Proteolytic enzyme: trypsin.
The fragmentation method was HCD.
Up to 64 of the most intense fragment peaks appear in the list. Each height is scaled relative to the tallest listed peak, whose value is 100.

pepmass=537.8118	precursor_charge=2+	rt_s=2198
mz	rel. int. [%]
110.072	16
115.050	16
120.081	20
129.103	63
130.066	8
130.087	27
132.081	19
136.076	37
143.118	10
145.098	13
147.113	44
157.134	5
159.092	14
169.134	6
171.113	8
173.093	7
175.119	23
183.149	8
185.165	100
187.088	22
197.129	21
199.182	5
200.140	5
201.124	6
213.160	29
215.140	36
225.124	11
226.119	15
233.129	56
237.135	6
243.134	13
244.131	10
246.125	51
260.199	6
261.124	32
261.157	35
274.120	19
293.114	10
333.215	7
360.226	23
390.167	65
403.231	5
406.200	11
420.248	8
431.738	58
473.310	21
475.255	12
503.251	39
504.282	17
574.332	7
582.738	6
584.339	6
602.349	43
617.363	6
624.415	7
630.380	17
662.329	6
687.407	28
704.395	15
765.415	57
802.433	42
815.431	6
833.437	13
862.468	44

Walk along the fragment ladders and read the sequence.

The neutral mass of the precursor (m/z 537.8118, 2+) is 1073.609 Da.

y series, read from the C-terminus, starting from water plus a proton (19.018):
y1 147.113: +128.095 = K
y2 261.157: +114.044 = N
y3 360.226: +99.069 = V
y4 473.310: +113.084 = L/I
y5 602.349: +129.039 = E
y6 765.415: +163.066 = Y
y7 862.468: +97.053 = P
Remainder from the last y ion to MH+: 212.15 = maybe L/I + V; order not shown

These steps get as far as {212.15}PYELVNK, leaving the gaps open. Mass does not tell L from I, so L stands for either.

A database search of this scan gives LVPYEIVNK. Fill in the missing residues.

212.15 Da is LV, whose residues add up to 212.152.
Whole peptide: calculated 1073.612 Da, measured 1073.609.

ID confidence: firm, 99%
Annotation: y1-H2O 129.103, y1-NH3 130.087, immonium Y 136.076, y1 147.113, a2 185.165, b2 213.160, y2-NH3 244.131, y2 261.157, y3 360.226, int(PYE) 390.167, int(YEI) 406.200, y7(2+) 431.738, y4 473.310, int(PYEI) 503.251, y5-H2O 584.339, y5 602.349, y6 765.415, y7 862.468